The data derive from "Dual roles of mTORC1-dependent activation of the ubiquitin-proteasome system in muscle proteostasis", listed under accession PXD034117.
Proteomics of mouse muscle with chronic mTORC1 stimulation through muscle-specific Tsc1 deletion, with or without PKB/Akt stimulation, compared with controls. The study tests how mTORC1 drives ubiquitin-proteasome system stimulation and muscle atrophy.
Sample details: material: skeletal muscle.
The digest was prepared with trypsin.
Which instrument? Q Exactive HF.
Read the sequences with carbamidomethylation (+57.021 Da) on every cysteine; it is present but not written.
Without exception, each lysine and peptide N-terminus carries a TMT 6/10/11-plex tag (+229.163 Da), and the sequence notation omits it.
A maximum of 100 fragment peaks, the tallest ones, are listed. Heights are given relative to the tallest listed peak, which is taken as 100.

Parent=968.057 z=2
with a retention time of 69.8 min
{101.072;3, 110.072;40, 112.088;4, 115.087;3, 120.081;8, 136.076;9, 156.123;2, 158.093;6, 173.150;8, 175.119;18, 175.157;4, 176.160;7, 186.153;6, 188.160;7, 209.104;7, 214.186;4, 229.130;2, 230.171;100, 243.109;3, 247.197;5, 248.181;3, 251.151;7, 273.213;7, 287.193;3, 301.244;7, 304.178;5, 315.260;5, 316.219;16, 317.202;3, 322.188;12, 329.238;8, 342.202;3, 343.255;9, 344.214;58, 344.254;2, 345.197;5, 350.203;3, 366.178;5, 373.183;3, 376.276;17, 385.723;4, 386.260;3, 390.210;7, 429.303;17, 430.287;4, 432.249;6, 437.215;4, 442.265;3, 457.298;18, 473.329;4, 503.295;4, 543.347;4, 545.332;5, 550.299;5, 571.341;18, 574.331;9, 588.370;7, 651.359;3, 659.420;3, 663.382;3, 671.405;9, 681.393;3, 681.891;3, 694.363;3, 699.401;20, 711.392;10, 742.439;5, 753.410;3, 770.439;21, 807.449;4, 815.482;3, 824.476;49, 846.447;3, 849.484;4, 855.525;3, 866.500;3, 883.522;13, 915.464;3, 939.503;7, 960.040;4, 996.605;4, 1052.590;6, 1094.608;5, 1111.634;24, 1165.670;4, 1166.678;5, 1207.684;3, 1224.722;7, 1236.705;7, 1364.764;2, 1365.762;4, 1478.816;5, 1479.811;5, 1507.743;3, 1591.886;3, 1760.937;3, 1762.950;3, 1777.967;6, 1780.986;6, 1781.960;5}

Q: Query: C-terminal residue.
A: Arginine, symbol R.

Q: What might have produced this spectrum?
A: NLNQALLDLHALGSAR
ID confidence: 99%
Not ruled out: none close

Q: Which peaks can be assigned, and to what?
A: Q immonium (101.072), H immonium (110.072), R-NH3 immonium (112.088), y1-NH3 (158.093), y1 (175.119), int. HA (209.104), y2-NH3 (229.130), cleaved tag (230.171), int. NQ (243.109), int. LH (251.151), a1 (316.219), int. LHA (322.188), int. LLD (342.202), b1 (344.214), int. DLH (366.178), y4-NH3 (373.183), y4 (390.210), a2 (429.303), int. DLHA (437.215), b2 (457.298), y5 (503.295), a3 (543.347), b3 (571.341), y6 (574.331), a4 (671.405), b10²⁺ (681.393), b10²⁺+i (681.891), y7-NH3 (694.363), b4 (699.401), y7 (711.392), a5 (742.439), b5-NH3 (753.410), b5 (770.439), y8-NH3 (807.449), y8 (824.476), a6 (855.525), b6-NH3 (866.500), b6 (883.522), y9 (939.503), b7 (996.605), y10 (1052.590), b8-NH3 (1094.608), b8 (1111.634), y11 (1165.670), y11+i (1166.678), b9-NH3 (1207.684), b9 (1224.722), y12 (1236.705), y13 (1364.764), y14 (1478.816), y14+i (1479.811), y15 (1591.886)

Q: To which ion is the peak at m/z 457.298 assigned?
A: m/z 457.298 corresponds to b2, i.e. the first 2 residues (NL), charge 1+.

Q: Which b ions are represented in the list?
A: b1, b2, b3, b4, b5, b6, b7, b8, b9 and b10.